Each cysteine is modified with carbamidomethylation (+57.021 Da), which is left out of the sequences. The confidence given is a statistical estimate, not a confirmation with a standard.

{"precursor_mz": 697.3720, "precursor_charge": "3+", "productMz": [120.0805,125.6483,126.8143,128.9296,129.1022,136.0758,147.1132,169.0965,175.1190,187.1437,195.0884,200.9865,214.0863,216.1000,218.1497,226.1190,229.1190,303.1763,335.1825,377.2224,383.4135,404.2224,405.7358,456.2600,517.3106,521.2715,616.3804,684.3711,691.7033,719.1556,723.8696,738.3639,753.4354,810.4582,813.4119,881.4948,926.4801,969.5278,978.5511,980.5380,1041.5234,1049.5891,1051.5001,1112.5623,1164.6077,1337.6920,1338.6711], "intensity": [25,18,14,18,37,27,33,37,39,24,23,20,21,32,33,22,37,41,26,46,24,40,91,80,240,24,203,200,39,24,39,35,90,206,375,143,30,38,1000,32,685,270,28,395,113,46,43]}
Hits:
- RAIDLDELDAPAGHVLTGAR, 99%
Elemental formula: C89H148N28O30; Calculated mass: 2089.0916 Da; Precursor mass error: +1.2 ppm; Bonds covered: 14 of 19; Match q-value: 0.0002; Protein: Uncharacterized protein LOC113498483 isoform X1 (LOC113498483, A0A7E5W108); Residues: 495-514; Measured neutral mass: 2089.094 Da; Residues the ladder does not order: R1-D4, L5-D6, G18-A19
Annotation:
- 169.0965: int. AP
- 175.1190: y(1)
- 195.0884: int. GH
- 226.1190: int. PAG
- 229.1190: int. ID
- 303.1763: y(3)
- 377.2224: y(7)++
- 404.2224: y(4)
- 405.7358: y(8)++
- 456.2600: b(4)
- 517.3106: y(5)
- 521.2715: b(9)++
- 616.3804: y(6)
- 684.3711: b(6)
- 691.7033: precursor-NH3+++
- 753.4354: y(7)
- 810.4582: y(8)
- 813.4119: b(7)
- 881.4948: y(9)
- 926.4801: b(8)
- 978.5511: y(10)
- 1041.5234: b(9)
- 1049.5891: y(11)
- 1112.5623: b(10)
- 1164.6077: y(12)
- 1337.6920: b(13)

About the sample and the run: Species in the dataset: Spodoptera frugiperda and Trichoplusia ni. Recorded for this sample: strain: High Five; material: cells; extract: tryptic peptides, high pH reversed-phase prefractionated; method: MaxQuant Andromeda peak list, HCD FTMS. The protease used was trypsin. Fragment peaks have been charge-reduced to 1+ wherever their charge could be determined.